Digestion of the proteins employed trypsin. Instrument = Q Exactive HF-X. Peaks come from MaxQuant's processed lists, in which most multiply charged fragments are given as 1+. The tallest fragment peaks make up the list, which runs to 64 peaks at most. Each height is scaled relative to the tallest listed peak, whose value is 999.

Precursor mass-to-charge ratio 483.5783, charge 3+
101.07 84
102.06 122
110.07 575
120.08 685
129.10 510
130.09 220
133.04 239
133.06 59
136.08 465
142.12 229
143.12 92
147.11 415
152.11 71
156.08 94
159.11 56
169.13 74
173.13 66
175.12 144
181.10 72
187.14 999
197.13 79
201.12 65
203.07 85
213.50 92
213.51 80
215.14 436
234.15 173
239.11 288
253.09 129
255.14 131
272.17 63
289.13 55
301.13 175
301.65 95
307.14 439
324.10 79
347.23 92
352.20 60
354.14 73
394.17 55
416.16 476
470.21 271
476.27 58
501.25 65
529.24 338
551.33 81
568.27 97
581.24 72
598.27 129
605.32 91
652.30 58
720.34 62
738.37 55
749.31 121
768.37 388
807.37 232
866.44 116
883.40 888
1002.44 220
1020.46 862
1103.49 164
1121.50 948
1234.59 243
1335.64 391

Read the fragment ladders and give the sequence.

With m/z 483.5783 and charge 3+, the precursor has a neutral mass of 1447.713 Da.

y series, read from the C-terminus, beginning at water plus a proton (19.018):
y1 147.11: +128.09 = K
y2 307.14: +160.03 = C(+57.02)
y3 470.21: +163.07 = Y
y4 598.27: +128.06 = Q
y6 768.37: +170.10 = tentatively A + V, or G + L/I, order unknown
y7 883.40: +115.03 = maybe D
y8 1020.46: +137.06 = H
y9 1121.50: +101.04 = T
y10 1234.59: +113.09 = L/I
y11 1335.64: +101.05 = T
MH+ minus the last y ion: 113.08 = L/I

b ions: N-terminus first, starting mass one proton (1.007):
b2 215.14: +214.13 = tentatively L/I + T, order unknown
b? 738.37: +523.23 = an open gap

Joining the ladders at b 738.37 and y 768.37: 57.01 = G
Joining the ladders at b 738.37 and y 598.27: 113.09 = L/I

From these steps alone: LTLTH<115.03>GLQYC(cam)K. L stands for leucine or isoleucine, which have the same mass.

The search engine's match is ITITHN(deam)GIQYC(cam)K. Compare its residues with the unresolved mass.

115.03 Da is N(deam), whose residues add up to 115.027.
Total: 1447.713 Da calculated, 1447.713 Da from the precursor.

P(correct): 0.99
Marked peaks:
immonium Q 101.07
immonium H 110.07
y1-18 129.10
y1-17 130.09
immonium C(cam) 133.04
immonium Y 136.08
y1 147.11
a2 187.14
b2-18 197.13
b2 215.14
int. TH 239.11
int. HN(deam) 253.09
y2-18 289.13
y2 307.14
int. YC(cam) 324.10
int. ITH 352.20
int. THN(deam) 354.14
y3 470.21
y4-17 581.24
y4 598.27
b7 738.37
y6 768.37
y7 883.40
y8 1020.46
y9-18 1103.49
y9 1121.50
y10 1234.59
y11 1335.64